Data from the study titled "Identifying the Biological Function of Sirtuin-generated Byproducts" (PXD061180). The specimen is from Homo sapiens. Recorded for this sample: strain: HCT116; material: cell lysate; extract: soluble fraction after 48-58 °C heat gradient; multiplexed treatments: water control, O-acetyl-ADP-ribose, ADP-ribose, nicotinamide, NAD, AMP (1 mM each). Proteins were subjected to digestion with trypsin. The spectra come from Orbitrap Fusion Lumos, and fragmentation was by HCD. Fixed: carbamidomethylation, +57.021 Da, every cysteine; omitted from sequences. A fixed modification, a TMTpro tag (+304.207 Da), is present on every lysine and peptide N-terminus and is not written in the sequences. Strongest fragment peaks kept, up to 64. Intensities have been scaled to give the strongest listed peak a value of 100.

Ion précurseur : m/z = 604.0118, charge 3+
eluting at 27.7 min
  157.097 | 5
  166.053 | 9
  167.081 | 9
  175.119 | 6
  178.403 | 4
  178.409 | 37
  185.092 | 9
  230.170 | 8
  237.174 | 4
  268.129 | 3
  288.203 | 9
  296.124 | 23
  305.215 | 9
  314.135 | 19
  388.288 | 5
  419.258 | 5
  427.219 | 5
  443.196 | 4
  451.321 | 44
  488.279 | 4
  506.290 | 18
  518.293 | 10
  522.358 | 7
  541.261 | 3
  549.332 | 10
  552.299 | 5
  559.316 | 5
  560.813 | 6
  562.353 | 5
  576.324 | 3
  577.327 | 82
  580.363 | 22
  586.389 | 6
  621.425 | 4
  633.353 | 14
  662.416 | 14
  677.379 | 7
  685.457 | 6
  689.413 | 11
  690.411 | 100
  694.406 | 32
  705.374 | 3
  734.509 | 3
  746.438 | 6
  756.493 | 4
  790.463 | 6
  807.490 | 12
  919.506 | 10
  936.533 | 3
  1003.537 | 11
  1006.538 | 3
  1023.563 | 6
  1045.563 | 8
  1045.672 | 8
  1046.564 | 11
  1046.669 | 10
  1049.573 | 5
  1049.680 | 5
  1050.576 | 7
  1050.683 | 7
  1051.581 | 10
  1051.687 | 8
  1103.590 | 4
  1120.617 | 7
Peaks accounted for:
y1	451.321
y2	580.363
y3	694.406
y4	807.490
y5	936.533
y6	1023.563
y7	1120.617
y7++	560.813
b1	419.258
b2	506.290
b3	577.327
b4	690.411
b7	1003.537
y2-H2O	562.353
y3-NH3	677.379
y4-NH3	790.463
y5-NH3	919.506
y6-NH3	1006.538
y7-NH3	1103.590
y7-NH3++	552.299
b2-H2O	488.279
b3-H2O	559.316
a3	549.332
a4	662.416
int(PS-CO)	157.097
int(PS-H2O)	167.081
int(PS)	185.092
int(PSE-H2O)	296.124
int(PSE)	314.135
int(IPSE)	427.219
int(PSELN)	541.261
intact tag	305.215
Rank 1: NSAIPSELNEK [almost certain, 99%]
Modified residues: only the fixed ones; Chemical formula: C66[13C]14H134N16[15N]4O26; Calculated mass: 1809.0129 Da; Cleavages seen: 10 of 10; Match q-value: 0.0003; Protein match: Optineurin (OPTN, Q96CV9); Species: Homo sapiens; Measured neutral mass: 1809.014 Da; Order not shown by the fragments: none